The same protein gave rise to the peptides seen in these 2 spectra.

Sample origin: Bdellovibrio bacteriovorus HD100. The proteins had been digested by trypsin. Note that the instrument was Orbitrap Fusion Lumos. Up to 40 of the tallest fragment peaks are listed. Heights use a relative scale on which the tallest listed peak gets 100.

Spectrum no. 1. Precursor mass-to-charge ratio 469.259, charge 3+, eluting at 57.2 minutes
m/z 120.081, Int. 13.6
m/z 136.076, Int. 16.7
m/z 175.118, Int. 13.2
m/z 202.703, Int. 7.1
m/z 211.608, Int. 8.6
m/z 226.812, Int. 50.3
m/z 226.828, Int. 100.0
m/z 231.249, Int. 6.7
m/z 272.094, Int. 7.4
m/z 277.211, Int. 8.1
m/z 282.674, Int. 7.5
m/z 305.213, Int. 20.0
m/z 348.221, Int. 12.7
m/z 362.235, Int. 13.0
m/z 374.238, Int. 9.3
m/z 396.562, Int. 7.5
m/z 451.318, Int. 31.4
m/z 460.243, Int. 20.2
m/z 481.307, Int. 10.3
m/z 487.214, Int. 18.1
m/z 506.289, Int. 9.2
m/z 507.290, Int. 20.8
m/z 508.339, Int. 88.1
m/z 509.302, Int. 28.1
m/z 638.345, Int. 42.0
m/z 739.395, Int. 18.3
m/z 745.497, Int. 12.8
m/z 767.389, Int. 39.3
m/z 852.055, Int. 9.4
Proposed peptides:
- (tmtpro)-GFEEMGK(tmtpro) - 0.99
Fragment ions:
m/z 120.081, Int. 13.6 (immonium F)
m/z 136.076, Int. 16.7 (?)
m/z 175.118, Int. 13.2 (?)
m/z 202.703, Int. 7.1 (?)
m/z 211.608, Int. 8.6 (?)
m/z 226.812, Int. 50.3 (?)
m/z 226.828, Int. 100.0 (?)
m/z 231.249, Int. 6.7 (?)
m/z 272.094, Int. 7.4 (?)
m/z 277.211, Int. 8.1 (?)
m/z 282.674, Int. 7.5 (?)
m/z 305.213, Int. 20.0 (whole tag)
m/z 348.221, Int. 12.7 (?)
m/z 362.235, Int. 13.0 (b_1)
m/z 374.238, Int. 9.3 (?)
m/z 396.562, Int. 7.5 (?)
m/z 451.318, Int. 31.4 (y_1)
m/z 460.243, Int. 20.2 (?)
m/z 481.307, Int. 10.3 (a_2)
m/z 487.214, Int. 18.1 (?)
m/z 506.289, Int. 9.2 (?)
m/z 507.290, Int. 20.8 (?)
m/z 508.339, Int. 88.1 (y_2)
m/z 509.302, Int. 28.1 (b_2)
m/z 638.345, Int. 42.0 (b_3)
m/z 739.395, Int. 18.3 (a_4)
m/z 745.497, Int. 12.8 (?)
m/z 767.389, Int. 39.3 (b_4)
m/z 852.055, Int. 9.4 (?)

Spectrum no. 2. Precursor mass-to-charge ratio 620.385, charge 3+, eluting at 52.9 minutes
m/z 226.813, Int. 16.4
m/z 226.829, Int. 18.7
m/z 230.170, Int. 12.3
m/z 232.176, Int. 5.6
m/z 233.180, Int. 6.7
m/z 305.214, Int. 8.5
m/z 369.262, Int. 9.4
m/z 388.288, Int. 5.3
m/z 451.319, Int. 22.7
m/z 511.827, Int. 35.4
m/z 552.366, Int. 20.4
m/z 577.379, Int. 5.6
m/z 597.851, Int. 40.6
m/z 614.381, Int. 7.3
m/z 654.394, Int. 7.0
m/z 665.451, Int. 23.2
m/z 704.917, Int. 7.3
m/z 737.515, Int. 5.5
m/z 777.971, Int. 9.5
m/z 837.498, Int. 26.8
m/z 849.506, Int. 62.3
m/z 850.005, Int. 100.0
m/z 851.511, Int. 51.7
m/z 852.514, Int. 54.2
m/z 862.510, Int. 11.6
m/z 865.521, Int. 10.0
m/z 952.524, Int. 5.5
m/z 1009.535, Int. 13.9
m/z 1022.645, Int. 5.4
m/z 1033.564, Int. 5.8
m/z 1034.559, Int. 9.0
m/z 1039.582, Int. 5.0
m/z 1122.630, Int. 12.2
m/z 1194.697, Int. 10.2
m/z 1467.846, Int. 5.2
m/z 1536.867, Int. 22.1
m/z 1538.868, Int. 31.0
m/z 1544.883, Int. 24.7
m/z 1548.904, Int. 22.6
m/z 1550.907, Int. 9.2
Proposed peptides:
- (tmtpro)-K(tmtpro)LGDGDITK(tmtpro) - 0.99
Fragment ions:
m/z 226.813, Int. 16.4 (?)
m/z 226.829, Int. 18.7 (?)
m/z 230.170, Int. 12.3 (?)
m/z 232.176, Int. 5.6 (?)
m/z 233.180, Int. 6.7 (?)
m/z 305.214, Int. 8.5 (whole tag)
m/z 369.262, Int. 9.4 (b_1²⁺)
m/z 388.288, Int. 5.3 (?)
m/z 451.319, Int. 22.7 (y_1)
m/z 511.827, Int. 35.4 (b_4²⁺)
m/z 552.366, Int. 20.4 (y_2)
m/z 577.379, Int. 5.6 (?)
m/z 597.851, Int. 40.6 (b_6²⁺)
m/z 614.381, Int. 7.3 (prec-H2O³⁺)
m/z 654.394, Int. 7.0 (b_7²⁺)
m/z 665.451, Int. 23.2 (y_3)
m/z 704.917, Int. 7.3 (b_8²⁺)
m/z 737.515, Int. 5.5 (b_1)
m/z 777.971, Int. 9.5 (?)
m/z 837.498, Int. 26.8 (y_5)
m/z 849.506, Int. 62.3 (?)
m/z 850.005, Int. 100.0 (?)
m/z 851.511, Int. 51.7 (?)
m/z 852.514, Int. 54.2 (?)
m/z 862.510, Int. 11.6 (?)
m/z 865.521, Int. 10.0 (?)
m/z 952.524, Int. 5.5 (y_6)
m/z 1009.535, Int. 13.9 (?)
m/z 1022.645, Int. 5.4 (b_4)
m/z 1033.564, Int. 5.8 (?)
m/z 1034.559, Int. 9.0 (?)
m/z 1039.582, Int. 5.0 (?)
m/z 1122.630, Int. 12.2 (y_8)
m/z 1194.697, Int. 10.2 (b_6)
m/z 1467.846, Int. 5.2 (?)
m/z 1536.867, Int. 22.1 (?)
m/z 1538.868, Int. 31.0 (?)
m/z 1544.883, Int. 24.7 (?)
m/z 1548.904, Int. 22.6 (?)
m/z 1550.907, Int. 9.2 (?)

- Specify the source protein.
  nitrite reductase (cytochrome; ammonia-forming) (nrfA, Q6MJF3).

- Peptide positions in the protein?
  KLGDGDITK (161-169), GFEEMGK (170-176).

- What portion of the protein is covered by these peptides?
  16 of 459 residues covered (3%).